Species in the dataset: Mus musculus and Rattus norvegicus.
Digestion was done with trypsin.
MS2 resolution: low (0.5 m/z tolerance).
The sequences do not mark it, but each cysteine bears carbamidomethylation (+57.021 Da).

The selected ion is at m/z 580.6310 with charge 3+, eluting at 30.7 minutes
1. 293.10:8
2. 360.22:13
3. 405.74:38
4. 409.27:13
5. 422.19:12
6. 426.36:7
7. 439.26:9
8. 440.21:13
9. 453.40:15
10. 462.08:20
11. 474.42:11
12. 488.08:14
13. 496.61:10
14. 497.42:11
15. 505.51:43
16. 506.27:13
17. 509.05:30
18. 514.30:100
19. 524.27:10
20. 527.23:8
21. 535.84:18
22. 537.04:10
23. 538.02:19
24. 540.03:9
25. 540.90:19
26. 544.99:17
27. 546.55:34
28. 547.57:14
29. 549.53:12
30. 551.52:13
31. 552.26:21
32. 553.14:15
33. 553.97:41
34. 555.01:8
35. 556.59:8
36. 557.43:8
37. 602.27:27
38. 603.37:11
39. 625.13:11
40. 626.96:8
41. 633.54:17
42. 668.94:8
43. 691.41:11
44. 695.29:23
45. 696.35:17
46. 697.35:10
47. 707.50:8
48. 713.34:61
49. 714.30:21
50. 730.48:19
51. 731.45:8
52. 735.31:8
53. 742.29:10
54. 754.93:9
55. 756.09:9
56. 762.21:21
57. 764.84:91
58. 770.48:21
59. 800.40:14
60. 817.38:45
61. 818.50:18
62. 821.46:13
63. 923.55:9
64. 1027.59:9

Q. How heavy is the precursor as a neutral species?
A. 1738.871 Da [(m/z − 1.00728) × 3].

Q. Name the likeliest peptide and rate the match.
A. QQSLQQPLSQNQQGR [99%]

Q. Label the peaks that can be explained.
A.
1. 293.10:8 ?
2. 360.22:13 y3
3. 405.74:38 b7^2+
4. 409.27:13 y7^2+
5. 422.19:12 ?
6. 426.36:7 ?
7. 439.26:9 b4-H2O
8. 440.21:13 b4-NH3
9. 453.40:15 b8-H2O^2+
10. 462.08:20 ?
11. 474.42:11 ?
12. 488.08:14 y4
13. 496.61:10 ?
14. 497.42:11 ?
15. 505.51:43 b9^2+ or y9-H2O^2+
16. 506.27:13 ?
17. 509.05:30 ?
18. 514.30:100 y9^2+
19. 524.27:10 ?
20. 527.23:8 ?
21. 535.84:18 ?
22. 537.04:10 ?
23. 538.02:19 ?
24. 540.03:9 ?
25. 540.90:19 ?
26. 544.99:17 ?
27. 546.55:34 ?
28. 547.57:14 ?
29. 549.53:12 ?
30. 551.52:13 ?
31. 552.26:21 ?
32. 553.14:15 ?
33. 553.97:41 ?
34. 555.01:8 ?
35. 556.59:8 ?
36. 557.43:8 ?
37. 602.27:27 y5
38. 603.37:11 y5 isotope
39. 625.13:11 ?
40. 626.96:8 b11^2+
41. 633.54:17 ?
42. 668.94:8 ?
43. 691.41:11 ?
44. 695.29:23 b6-H2O
45. 696.35:17 ?
46. 697.35:10 ?
47. 707.50:8 ?
48. 713.34:61 b6
49. 714.30:21 b6 isotope
50. 730.48:19 y6
51. 731.45:8 y6 isotope
52. 735.31:8 ?
53. 742.29:10 y13^2+
54. 754.93:9 b13^2+
55. 756.09:9 ?
56. 762.21:21 ?
57. 764.84:91 ?
58. 770.48:21 ?
59. 800.40:14 ?
60. 817.38:45 y7
61. 818.50:18 y7 isotope
62. 821.46:13 ?
63. 923.55:9 b8
64. 1027.59:9 y9

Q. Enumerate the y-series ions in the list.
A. y3, y4, y5, y6, y7, y9 and y13.